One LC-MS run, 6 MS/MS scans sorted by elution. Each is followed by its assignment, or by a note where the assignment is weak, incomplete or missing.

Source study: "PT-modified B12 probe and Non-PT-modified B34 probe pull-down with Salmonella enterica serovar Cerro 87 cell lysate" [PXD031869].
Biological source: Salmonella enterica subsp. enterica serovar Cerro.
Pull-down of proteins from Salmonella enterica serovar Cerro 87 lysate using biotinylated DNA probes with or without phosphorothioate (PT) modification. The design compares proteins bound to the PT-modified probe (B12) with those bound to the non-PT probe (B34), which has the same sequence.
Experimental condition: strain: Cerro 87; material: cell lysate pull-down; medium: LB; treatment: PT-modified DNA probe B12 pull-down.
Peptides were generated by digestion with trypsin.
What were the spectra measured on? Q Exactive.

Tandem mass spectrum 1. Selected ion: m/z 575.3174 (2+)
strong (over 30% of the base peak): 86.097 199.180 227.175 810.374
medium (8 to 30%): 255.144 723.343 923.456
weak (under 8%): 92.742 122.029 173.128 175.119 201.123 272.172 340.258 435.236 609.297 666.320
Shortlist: unidentified

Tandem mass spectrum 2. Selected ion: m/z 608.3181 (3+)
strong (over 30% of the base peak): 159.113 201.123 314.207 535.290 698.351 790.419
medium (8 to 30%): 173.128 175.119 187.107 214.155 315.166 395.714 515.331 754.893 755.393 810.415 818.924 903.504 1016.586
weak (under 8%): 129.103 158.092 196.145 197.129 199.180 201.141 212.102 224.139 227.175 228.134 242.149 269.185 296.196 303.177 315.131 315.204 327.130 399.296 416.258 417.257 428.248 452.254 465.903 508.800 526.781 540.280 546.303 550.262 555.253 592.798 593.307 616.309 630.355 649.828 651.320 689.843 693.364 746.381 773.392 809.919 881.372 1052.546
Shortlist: unidentified

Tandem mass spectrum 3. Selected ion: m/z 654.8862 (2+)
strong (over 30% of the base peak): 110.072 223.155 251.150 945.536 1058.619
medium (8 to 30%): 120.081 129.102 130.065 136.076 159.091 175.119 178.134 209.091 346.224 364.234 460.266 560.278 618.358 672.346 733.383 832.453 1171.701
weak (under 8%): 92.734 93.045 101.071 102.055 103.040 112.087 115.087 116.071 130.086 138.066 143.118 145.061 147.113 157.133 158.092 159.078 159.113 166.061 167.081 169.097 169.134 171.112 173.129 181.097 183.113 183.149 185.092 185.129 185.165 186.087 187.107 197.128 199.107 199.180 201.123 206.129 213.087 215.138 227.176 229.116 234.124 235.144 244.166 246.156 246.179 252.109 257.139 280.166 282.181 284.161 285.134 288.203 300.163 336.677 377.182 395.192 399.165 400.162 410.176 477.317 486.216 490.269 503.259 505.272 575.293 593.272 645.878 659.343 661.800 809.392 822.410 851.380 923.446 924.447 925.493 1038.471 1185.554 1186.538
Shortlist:
* LHLLAQQTGSLK: 30%
* other: 70%
Interpreted peaks: 101.071 (Q immonium), 110.072 (H immonium), 129.102 (y(1)-H2O), 130.086 (y(1)-NH3), 145.061 (int. GS), 147.113 (y(1)), 157.133 (int. LA-CO), 159.078 (int. TG), 173.129 (int. SL-CO), 183.113 (int. SL-H2O), 185.129 (int. LA), 199.180 (int. LL-CO), 201.123 (int. SL), 223.155 (a(2)), 227.176 (int. LL), 251.150 (b(2)), 346.224 (b(3)-H2O), 364.234 (b(3)), 477.317 (b(4)), 645.878 (precursor-H2O 2+), 832.453 (y(8)), 945.536 (y(9)), 1058.619 (y(10))

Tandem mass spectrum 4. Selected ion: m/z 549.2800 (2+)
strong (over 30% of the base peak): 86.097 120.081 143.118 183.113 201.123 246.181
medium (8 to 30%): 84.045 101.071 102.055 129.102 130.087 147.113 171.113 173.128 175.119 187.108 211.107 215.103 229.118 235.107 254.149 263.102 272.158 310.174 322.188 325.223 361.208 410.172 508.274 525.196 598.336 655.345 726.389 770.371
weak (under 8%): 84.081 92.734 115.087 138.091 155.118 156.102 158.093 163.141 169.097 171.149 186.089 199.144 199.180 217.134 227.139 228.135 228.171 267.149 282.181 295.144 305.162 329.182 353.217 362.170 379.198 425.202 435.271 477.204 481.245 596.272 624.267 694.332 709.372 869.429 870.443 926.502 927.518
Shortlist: not identified

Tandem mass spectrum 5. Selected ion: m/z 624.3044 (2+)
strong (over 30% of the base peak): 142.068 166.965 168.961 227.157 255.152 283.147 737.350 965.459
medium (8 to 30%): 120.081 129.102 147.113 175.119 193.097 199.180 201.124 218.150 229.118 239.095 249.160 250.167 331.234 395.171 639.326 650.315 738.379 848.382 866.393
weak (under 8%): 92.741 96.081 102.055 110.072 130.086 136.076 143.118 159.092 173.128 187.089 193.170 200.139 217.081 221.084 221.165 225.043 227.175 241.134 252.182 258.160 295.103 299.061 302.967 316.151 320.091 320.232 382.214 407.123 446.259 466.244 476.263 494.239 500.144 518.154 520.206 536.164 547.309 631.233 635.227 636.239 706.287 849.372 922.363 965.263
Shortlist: no reliable match

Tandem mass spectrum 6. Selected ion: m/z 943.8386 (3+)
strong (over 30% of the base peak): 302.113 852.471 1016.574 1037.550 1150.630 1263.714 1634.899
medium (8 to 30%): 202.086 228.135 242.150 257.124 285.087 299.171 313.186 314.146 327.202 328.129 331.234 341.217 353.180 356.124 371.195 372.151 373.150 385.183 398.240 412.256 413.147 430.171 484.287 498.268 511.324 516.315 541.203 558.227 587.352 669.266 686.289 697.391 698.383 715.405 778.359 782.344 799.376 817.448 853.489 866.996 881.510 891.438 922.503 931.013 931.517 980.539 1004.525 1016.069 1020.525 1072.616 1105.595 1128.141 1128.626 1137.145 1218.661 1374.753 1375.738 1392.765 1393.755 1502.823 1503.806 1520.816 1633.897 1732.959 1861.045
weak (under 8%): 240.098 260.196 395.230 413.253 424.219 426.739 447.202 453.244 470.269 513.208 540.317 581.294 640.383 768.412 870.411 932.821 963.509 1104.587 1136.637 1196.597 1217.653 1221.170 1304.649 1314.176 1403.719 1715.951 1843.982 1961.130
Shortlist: no confident match